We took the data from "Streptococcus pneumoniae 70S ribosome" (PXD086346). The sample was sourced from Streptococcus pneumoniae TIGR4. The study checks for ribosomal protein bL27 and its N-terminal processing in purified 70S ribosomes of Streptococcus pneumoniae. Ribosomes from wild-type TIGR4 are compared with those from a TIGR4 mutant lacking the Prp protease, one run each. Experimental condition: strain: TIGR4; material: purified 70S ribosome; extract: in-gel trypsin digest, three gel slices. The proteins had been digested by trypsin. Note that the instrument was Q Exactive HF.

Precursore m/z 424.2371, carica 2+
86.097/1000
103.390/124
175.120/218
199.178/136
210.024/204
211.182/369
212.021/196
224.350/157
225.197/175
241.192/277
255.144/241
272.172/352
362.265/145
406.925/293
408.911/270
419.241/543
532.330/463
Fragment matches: 86.10 (immonium L/I), 419.24 (y3), 532.33 (y4), 272.17 (y2), 255.14 (y2-NH3), 175.12 (y1)
Rank 1: DSLLFPR (medium, 70%) or DSILFPR (very low, 30%)
I/L variants: identical fragment masses.
Precursor neutral mass: 846.460 Da